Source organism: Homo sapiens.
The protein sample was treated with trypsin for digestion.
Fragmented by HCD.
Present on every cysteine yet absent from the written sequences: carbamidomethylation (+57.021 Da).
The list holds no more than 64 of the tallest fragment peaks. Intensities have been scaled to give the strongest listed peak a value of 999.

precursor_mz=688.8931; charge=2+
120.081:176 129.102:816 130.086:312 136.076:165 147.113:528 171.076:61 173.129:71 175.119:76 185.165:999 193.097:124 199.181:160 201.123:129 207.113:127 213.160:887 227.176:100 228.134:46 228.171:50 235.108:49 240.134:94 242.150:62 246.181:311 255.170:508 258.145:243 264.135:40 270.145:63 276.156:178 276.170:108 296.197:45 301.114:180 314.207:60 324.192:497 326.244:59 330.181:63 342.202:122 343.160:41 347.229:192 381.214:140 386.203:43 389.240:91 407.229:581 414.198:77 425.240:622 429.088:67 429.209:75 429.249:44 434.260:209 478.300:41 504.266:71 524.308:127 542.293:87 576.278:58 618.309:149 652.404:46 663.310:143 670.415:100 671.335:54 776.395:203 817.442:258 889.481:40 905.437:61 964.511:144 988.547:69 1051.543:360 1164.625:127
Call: VLISFKANDIEK (prob. 99%)
Calculated mass: 1375.7711 Da; Precursor mass error: +0.4 ppm; Intensity explained: 51%; Protein's organism: Homo sapiens; Measured neutral mass: 1375.772 Da
Explained peaks:
120.081 → Imm-F
129.102 → y1-H2O
130.086 → y1-NH3
147.113 → y1
185.165 → a2
213.160 → b2
258.145 → y2-H2O
276.156 → y2
296.197 → internal LIS-H2O
301.114 → internal AND
314.207 → internal LIS
326.244 → b3
343.160 → internal NDI
389.240 → y3
414.198 → internal ANDI
429.209 → internal KAND
504.266 → y4
618.309 → y5
671.335 → y6-H2O
817.442 → y7
964.511 → y8
988.547 → b9
1051.543 → y9
1164.625 → y10